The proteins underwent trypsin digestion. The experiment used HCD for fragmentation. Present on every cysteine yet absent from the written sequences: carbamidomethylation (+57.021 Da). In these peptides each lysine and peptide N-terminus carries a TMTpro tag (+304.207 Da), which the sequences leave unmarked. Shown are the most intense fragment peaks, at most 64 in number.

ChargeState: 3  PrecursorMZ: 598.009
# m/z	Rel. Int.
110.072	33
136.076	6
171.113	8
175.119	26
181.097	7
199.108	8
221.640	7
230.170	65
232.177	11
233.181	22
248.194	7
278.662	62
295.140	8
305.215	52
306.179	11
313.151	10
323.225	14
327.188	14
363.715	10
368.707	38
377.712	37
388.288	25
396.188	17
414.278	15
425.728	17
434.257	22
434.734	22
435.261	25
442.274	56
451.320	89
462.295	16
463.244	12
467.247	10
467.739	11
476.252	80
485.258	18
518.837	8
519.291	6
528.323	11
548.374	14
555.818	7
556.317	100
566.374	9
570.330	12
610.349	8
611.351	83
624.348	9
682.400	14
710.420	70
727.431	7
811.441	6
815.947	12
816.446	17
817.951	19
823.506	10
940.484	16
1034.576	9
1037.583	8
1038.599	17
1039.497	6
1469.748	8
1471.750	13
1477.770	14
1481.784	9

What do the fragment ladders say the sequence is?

Taking the precursor at m/z 598.009 with its charge of 3+, we get a neutral mass of 1791.005 Da.

The y-ion series, read from the C-terminus, with a start of 19.018 (water plus a proton):
y1 451.320: +432.302 = K(+304.21)
y2 611.351: +160.031 = C(+57.02)
y3 710.420: +99.069 = V
y4 823.506: +113.086 = L/I
y6 1038.599: +215.093 = possibly N + T, or Q + S
Delta mass, final y ion to intact peptide (MH+): 753.41 = a gap, left open

b-ion ladder, read starting at the N-terminus, from a single proton (1.007):
b1 442.274: +441.267 = H with the terminal +304.21
b2 556.317: +114.043 = N

Given the precursor mass, the b ion at 556.317 and the y ion at 1038.599 break bonds that are 198.10 apart: possibly P + T

From these steps alone: HN<gap 198.10><gap 215.093>LVCK. Each L may be isoleucine.

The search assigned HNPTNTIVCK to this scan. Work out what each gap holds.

198.10 = PT (calculated 198.100)
215.093 = NT (calculated 215.091)
The whole peptide comes to 1790.996 Da, against 1791.005 measured.

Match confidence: confident, 99%
Peak assignments: 110.072 immonium H; 171.113 int(PT-CO); 181.097 int(PT-H2O); 199.108 int(PT); 221.640 b1²⁺; 278.662 b2²⁺; 295.140 int(NPT-H2O); 305.215 whole tag; 306.179 y2²⁺; 313.151 int(NPT); 327.188 b3²⁺; 368.707 b4-H2O²⁺; 377.712 b4²⁺; 414.278 a1; 425.728 b5-H2O²⁺; 434.734 b5²⁺; 442.274 b1; 451.320 y1; 476.252 b6-H2O²⁺; 485.258 b6²⁺; 528.323 a2; 556.317 b2; 570.330 y7²⁺; 611.351 y2; 710.420 y3; 823.506 y4; 1038.599 y6